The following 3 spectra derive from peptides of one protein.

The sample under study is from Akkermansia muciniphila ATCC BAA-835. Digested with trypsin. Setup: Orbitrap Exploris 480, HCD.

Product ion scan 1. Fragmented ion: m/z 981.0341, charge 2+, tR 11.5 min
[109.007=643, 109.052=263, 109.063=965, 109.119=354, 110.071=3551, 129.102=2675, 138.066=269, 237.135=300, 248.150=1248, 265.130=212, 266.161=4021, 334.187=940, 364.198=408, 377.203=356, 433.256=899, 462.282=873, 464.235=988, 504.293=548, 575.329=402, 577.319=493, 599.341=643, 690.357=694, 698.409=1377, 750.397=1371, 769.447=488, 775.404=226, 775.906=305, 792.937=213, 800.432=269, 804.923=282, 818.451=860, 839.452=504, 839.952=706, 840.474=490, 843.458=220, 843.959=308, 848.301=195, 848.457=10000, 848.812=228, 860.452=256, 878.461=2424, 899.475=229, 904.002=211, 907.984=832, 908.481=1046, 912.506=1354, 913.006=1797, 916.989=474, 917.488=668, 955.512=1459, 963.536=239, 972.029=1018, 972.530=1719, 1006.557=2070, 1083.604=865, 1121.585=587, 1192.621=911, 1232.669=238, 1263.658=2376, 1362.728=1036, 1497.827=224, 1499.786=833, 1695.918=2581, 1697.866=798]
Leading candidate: HKPVHVAADKPGFLSTEK, probability 99%
Labelled peaks: 377.203 -> y3 +TEK, 464.235 -> y4 +S, 577.319 -> y5 +L, 878.461 -> y8 +PGF, 1006.557 -> y9 +K, 1121.585 -> y10 +D, 1192.621 -> y11 +A, 1263.658 -> y12 +A, 1362.728 -> y13 +V, 1499.786 -> y14 +H, 750.397 -> y14++, 1695.918 -> y16 +PV, 848.457 -> y16++, 912.506 -> y17++ +K, 266.161 -> b2 +HK, 462.282 -> b4 +PV, 599.341 -> b5 +H, 698.409 -> b6 +V, 769.447 -> b7 +A, 955.512 -> b9 +AD, 1083.604 -> b10 +K, 1497.827 -> b14, 792.937 -> b15++ +S, 843.458 -> b16++ +T, 907.984 -> b17++ +E, 129.102 -> y1-H2O, 860.452 -> y8-H2O, 839.452 -> y16-H2O++, 839.952 -> y16-NH3++, 248.150 -> b2-H2O, 899.475 -> b17-NH3++, 972.029 -> prec-H2O++, 972.530 -> prec-NH3++, 237.135 -> int. VH, 334.187 -> int. PVH, 433.256 -> int. PVHV, 504.293 -> int. PVHVA, 575.329 -> int. PVHVAA, 110.071 -> immonium H, 843.959 -> b16++ M+1, 908.481 -> b17++ M+1, 913.006 -> y17++ M+1

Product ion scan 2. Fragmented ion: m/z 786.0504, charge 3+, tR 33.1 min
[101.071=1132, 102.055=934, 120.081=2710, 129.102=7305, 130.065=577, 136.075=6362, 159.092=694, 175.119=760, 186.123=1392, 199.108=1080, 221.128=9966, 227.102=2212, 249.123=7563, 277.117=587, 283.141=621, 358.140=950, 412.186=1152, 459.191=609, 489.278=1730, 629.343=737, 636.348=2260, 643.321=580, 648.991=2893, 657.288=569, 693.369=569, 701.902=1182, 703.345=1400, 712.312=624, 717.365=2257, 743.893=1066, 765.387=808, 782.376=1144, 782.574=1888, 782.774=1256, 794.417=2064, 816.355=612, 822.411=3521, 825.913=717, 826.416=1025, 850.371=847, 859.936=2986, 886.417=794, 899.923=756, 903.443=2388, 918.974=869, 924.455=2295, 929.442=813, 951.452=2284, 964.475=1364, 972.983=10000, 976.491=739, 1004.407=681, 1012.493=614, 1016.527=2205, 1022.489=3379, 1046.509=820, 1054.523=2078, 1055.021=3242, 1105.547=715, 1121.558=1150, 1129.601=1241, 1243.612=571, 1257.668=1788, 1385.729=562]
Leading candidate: TFYPEMTTQGAILWGRNNEK, probability 99%
Labelled peaks: 717.365 -> y6, 903.443 -> y7 +W, 1016.527 -> y8 +L, 1129.601 -> y9 +I, 1257.668 -> y11 +GA, 629.343 -> y11++, 1385.729 -> y12 +Q, 693.369 -> y12++, 743.893 -> y13++ +T, 794.417 -> y14++ +T, 859.936 -> y15++ +M, 924.455 -> y16++ +E, 972.983 -> y17++ +P, 648.991 -> y17+++, 1054.523 -> y18++ +Y, 703.345 -> y18+++, 249.123 -> b2 +TF, 412.186 -> b3 +Y, 129.102 -> y1-H2O, 643.321 -> y5-NH3, 886.417 -> y7-NH3, 964.475 -> y17-NH3++, 221.128 -> a2, 199.108 -> int. PE-CO, 227.102 -> int. PE, 358.140 -> int. PEM, 459.191 -> int. PEMT, 101.071 -> immonium Q, 102.055 -> immonium E, 120.081 -> immonium F, 136.075 -> immonium Y, 159.092 -> immonium W, 1055.021 -> y18++ M+1

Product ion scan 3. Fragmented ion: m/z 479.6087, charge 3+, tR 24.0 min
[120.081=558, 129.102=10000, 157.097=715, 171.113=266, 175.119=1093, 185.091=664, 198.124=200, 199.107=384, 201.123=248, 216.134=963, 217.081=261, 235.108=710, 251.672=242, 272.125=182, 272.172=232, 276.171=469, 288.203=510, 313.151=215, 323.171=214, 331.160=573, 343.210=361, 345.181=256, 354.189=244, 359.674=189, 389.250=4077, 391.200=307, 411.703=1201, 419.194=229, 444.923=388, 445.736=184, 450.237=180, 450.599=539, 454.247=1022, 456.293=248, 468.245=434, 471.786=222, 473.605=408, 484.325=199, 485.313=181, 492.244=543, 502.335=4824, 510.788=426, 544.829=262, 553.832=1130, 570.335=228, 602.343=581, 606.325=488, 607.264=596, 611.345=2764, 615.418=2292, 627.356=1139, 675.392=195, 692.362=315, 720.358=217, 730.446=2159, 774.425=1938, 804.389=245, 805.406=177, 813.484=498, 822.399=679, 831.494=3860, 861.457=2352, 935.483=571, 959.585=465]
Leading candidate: SKDFKTDILTIR, probability 99%
Labelled peaks: 175.119 -> y1 +R, 288.203 -> y2 +I, 389.250 -> y3 +T, 502.335 -> y4 +L, 251.672 -> y4++, 615.418 -> y5 +I, 730.446 -> y6 +D, 831.494 -> y7 +T, 959.585 -> y8 +K, 553.832 -> y9++ +F, 611.345 -> y10++ +D, 675.392 -> y11++ +K, 450.599 -> y11+++, 216.134 -> b2 +SK, 331.160 -> b3 +D, 606.325 -> b5 +FK, 354.189 -> b6++ +T, 822.399 -> b7 +D, 411.703 -> b7++, 935.483 -> b8 +I, 468.245 -> b8++, 484.325 -> y4-H2O, 813.484 -> y7-H2O, 471.786 -> y8-NH3++, 544.829 -> y9-H2O++, 602.343 -> y10-H2O++, 198.124 -> b2-H2O, 199.107 -> b2-NH3, 313.151 -> b3-H2O, 345.181 -> b6-H2O++, 804.389 -> b7-H2O, 473.605 -> prec-H2O+++, 217.081 -> int. TD, 276.171 -> int. FK, 391.200 -> int. KDF, 492.244 -> int. DFKT, 120.081 -> immonium F

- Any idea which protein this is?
  PEGA domain-containing protein (Amuc_1752, B2UML4).

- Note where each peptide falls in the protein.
  HKPVHVAADKPGFLSTEK (59-76), TFYPEMTTQGAILWGRNNEK (77-96), SKDFKTDILTIR (97-108).

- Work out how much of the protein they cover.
  40% of the protein: 50 of 126 residues.